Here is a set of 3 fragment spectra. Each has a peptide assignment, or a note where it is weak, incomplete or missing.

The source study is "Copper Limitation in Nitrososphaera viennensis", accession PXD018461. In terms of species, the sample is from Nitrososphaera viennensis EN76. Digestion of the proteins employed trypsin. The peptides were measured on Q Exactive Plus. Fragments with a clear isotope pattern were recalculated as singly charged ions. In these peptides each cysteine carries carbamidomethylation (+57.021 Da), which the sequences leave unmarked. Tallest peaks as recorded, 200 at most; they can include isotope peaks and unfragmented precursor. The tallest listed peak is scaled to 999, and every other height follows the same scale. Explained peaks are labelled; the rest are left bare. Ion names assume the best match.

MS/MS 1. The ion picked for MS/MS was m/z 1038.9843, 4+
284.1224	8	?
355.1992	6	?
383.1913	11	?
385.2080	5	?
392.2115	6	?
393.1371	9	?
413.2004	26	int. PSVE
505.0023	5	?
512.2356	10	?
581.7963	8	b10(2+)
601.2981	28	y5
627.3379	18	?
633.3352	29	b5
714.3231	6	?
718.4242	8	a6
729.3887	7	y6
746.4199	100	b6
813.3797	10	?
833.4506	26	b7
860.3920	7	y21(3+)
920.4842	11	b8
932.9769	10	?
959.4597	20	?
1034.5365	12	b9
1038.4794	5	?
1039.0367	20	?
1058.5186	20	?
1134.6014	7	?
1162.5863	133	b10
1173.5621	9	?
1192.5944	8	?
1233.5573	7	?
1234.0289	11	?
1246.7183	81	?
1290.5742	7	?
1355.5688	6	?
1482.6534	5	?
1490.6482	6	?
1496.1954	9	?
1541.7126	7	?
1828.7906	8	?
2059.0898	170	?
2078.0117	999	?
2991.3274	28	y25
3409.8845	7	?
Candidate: RLESFISSNQPSVEISDNSAYNDYSYFFYKGYFSK [60%]

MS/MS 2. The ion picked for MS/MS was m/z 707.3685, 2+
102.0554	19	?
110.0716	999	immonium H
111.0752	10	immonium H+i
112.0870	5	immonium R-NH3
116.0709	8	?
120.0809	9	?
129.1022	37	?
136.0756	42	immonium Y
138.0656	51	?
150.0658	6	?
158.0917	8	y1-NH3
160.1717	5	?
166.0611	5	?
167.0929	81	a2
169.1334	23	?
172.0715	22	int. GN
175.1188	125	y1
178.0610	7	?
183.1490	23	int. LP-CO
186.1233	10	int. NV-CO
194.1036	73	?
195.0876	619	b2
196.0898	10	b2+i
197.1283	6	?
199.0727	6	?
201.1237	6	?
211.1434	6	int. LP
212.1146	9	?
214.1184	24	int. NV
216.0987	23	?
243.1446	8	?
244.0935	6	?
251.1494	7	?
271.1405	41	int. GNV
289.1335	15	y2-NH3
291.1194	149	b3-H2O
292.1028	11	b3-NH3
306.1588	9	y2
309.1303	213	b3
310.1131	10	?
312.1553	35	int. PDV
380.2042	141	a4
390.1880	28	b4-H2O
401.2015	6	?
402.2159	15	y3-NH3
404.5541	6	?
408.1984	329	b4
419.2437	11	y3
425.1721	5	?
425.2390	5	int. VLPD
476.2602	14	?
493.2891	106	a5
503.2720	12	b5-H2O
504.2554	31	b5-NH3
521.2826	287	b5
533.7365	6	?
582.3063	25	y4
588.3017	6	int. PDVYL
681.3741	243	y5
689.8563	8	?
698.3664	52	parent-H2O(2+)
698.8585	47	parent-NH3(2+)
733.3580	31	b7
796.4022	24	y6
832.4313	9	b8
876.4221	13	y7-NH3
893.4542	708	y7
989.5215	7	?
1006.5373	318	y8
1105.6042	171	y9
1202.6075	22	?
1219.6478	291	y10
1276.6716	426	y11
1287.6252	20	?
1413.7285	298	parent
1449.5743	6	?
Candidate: HGNVLPDVYLMR [99%]
Chemical formula: C63H100N18O17S | Residues whose order the peaks leave open: none

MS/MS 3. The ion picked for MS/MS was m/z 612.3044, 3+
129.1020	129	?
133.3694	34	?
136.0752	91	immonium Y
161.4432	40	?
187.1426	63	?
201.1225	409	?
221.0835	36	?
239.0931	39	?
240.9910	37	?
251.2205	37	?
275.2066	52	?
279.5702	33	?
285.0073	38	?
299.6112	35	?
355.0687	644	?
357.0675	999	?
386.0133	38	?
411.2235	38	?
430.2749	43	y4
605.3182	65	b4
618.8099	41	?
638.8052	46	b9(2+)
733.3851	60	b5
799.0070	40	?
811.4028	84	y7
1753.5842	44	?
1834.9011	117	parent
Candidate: RWVYQQYDHEVGVR [90%]
Chemical formula: C83H119N25O23 | Residues whose order the peaks leave open: R1-Y4, Q6-Y7, D8-H9, V11-R14